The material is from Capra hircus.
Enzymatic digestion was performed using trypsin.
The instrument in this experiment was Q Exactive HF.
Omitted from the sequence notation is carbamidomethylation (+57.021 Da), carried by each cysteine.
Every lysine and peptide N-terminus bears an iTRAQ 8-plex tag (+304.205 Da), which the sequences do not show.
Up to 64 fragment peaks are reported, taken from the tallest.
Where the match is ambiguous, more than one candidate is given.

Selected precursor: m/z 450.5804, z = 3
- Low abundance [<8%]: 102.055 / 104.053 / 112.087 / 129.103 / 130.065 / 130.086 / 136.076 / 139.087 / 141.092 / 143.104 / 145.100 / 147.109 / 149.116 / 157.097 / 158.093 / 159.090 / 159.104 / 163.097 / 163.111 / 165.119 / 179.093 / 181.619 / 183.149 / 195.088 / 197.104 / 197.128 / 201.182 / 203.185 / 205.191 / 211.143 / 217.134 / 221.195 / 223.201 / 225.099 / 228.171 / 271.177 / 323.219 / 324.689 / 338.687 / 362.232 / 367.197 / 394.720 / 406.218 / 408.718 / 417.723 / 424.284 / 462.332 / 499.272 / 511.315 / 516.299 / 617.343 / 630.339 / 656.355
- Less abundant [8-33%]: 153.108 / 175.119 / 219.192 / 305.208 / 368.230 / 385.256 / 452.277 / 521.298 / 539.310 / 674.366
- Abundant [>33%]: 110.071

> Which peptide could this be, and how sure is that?
FSHGTMPLR, 99%

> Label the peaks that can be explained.
imm. H 110.071
y6 674.366
y1 175.119
b1 452.277
y3-NH3 368.230
b2-H2O 521.298
b2 539.310
y3 385.256
internal PL-CO 183.149
y5 617.343
b4²⁺ 367.197
y4 516.299
b5-H2O²⁺ 408.718
internal PL 211.143
b3²⁺ 338.687
b5²⁺ 417.723
a2 511.315
y6-H2O 656.355
a1 424.284
imm. M 104.053
y1-NH3 158.093
internal HG 195.088
internal SH-CO 197.104
internal SH 225.099
y7²⁺ 406.218
y2-NH3 271.177
imm. R-NH3 112.087
y4-NH3 499.272